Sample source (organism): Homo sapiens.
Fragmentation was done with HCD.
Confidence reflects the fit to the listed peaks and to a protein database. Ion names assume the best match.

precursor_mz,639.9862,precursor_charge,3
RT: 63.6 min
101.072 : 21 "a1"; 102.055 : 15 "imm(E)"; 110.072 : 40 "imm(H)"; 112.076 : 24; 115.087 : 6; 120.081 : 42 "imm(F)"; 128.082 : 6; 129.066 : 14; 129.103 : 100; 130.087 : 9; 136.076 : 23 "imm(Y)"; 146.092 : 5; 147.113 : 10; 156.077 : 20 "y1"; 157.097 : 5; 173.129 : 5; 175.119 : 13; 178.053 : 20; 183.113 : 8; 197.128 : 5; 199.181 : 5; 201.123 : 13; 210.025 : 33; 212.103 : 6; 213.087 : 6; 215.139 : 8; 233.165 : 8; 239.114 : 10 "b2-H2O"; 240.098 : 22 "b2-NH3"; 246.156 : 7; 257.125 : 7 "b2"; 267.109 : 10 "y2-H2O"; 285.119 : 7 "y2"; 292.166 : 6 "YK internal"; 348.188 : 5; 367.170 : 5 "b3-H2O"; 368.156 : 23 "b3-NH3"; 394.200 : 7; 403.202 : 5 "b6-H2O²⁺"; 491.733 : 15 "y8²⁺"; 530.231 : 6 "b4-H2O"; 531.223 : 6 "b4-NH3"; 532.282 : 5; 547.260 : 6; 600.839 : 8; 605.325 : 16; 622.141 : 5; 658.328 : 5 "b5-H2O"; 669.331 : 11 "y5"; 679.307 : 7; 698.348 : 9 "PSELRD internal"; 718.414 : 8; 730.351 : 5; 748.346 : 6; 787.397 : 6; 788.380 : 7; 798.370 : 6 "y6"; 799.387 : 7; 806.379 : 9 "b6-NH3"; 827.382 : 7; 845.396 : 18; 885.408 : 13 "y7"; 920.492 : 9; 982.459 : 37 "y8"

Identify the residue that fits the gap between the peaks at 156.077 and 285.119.
With a residue mass of 129.043, glutamate (E) matches the gap of 129.042.

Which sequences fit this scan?
QQQYKFLPSELRDEH
Confidence in the match: 99%
Other contenders: none

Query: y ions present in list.
y1, y2, y5, y6, y7 and y8.

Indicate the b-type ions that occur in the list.
b2.